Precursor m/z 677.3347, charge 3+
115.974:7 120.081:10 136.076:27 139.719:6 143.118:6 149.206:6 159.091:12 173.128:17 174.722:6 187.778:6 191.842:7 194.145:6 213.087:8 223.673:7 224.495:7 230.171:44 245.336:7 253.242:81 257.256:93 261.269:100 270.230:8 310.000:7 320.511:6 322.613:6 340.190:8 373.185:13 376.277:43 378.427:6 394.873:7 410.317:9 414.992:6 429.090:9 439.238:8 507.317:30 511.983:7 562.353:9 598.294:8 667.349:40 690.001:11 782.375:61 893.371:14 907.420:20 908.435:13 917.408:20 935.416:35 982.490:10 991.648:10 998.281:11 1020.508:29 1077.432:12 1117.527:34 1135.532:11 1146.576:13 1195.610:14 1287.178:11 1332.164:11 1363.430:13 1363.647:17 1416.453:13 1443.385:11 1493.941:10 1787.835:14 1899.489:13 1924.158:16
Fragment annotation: Y immonium 136.076 | intact tag 230.171 | b(3) 373.185 | y(1) 376.277 | y(2) 507.317 | b(6) 598.294 | y(3) 667.349 | y(4) 782.375 | b(9)-H2O 917.408 | b(9) 935.416 | y(6) 982.490 | b(11)-H2O 1117.527 | b(11) 1135.532 | b(13) 1363.647
What it could be:
1) ESRPAGYSSLSIDC(+57.02)MK(+229.16) (confidence 99%)
Modifications: carbamidomethylation on C14 and a TMT 6/10/11-plex tag on K16; Elemental formula: C82[13C]4H141N22[15N]O29S2; Calculated monoisotopic mass: 2028.9812 Da; Precursor mass error: +0.6 ppm; Share of listed intensity explained: 35%; Cleavages seen: 9 of 15; Protein's organism: Mytilus galloprovincialis

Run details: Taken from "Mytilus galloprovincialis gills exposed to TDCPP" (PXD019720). The sample was obtained from Mytilus galloprovincialis. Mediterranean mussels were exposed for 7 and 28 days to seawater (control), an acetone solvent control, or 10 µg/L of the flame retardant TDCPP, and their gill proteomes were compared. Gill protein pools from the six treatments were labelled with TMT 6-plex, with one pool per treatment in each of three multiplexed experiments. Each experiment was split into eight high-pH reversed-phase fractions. Recorded for this sample: run type: fraction series; material: gills; mixed conditions: control, solvent control (acetone) and TDCPP 10 µg/L at 7 and 28 days; extract: high pH reversed-phase peptide fraction; fraction: fraction 3. The proteins underwent trypsin digestion. Data acquired on LTQ Orbitrap Elite.